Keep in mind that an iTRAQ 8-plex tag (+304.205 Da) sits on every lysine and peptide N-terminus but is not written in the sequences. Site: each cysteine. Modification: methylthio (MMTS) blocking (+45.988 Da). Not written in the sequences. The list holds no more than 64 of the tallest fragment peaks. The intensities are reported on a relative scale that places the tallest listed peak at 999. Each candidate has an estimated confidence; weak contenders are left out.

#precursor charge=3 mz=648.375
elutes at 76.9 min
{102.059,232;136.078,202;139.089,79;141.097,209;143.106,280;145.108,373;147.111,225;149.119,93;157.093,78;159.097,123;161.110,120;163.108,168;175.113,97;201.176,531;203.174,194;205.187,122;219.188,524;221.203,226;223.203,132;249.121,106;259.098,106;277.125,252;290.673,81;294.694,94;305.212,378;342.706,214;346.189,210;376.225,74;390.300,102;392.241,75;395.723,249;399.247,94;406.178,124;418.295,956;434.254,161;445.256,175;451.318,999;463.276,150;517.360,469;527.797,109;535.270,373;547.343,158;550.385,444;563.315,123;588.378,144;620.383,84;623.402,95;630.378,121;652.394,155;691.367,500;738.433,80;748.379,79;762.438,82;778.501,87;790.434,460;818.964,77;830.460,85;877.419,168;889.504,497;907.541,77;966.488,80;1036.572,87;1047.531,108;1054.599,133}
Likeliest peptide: SGNQVVFEEVVK (99%)
PTMs: only the fixed ones
Molecular formula: C73[13C]14H143N21[15N]2O26
Theoretical neutral mass: 1942.0985 Da
Matched intensity: 29%
Source protein: Putative SGNH hydrolase-type esterase domain-containing protein (Lalb_Chr09g0328001, A0A6A4Q167)
Location: 198-209
Peak labels:
m/z 305.21: whole tag
m/z 392.24: b1
m/z 451.32: y1
m/z 550.39: y2
m/z 563.32: b3
m/z 691.37: b4
m/z 762.44: a5
m/z 778.50: y4
m/z 790.43: b5
m/z 889.50: b6
m/z 907.54: y5
m/z 1036.57: b7
m/z 1054.60: y6

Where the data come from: Species listed for the study: Lupinus albus and Lupinus mutabilis. The sample: material: embryonic axes; time: 96 h in vitro culture; medium: Heller medium. The proteins had been digested by trypsin. The instrument used was Q Exactive.